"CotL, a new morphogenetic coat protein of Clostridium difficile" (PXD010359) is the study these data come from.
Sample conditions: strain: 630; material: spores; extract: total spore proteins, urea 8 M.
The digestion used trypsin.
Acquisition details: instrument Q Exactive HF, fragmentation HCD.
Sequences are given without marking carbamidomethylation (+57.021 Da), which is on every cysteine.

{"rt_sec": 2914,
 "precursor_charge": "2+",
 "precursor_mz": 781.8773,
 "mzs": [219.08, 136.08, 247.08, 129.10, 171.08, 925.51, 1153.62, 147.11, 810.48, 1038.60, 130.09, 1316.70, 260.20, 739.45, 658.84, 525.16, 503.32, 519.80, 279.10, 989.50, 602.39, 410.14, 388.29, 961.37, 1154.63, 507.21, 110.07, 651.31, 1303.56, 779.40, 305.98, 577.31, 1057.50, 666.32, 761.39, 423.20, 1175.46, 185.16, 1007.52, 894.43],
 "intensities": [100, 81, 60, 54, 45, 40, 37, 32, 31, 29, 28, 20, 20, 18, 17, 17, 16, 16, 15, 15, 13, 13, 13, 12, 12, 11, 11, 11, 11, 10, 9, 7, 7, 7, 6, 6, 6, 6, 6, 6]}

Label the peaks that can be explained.
* 147.11 = y1
* 260.20 = y2
* 388.29 = y3
* 503.32 = y4
* 602.39 = y5
* 739.45 = y6
* 810.48 = y7
* 925.51 = y8
* 1038.60 = y9
* 519.80 = y9^2
* 1153.62 = y10
* 577.31 = y10^2
* 1316.70 = y11
* 658.84 = y11^2
* 247.08 = b2
* 410.14 = b3
* 525.16 = b4
* 961.37 = b8
* 1175.46 = b10
* 1303.56 = b11
* 129.10 = y1-H2O
* 130.09 = y1-NH3
* 219.08 = a2
* 279.10 = internal YD
* 423.20 = internal DAHV
* 507.21 = internal YDLD
* 110.07 = imm H
* 136.08 = imm Y

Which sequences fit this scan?
DMYDLDAHVDKIK, very high

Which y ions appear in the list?
y1, y2, y3, y4, y5, y6, y7, y8, y9, y10 and y11.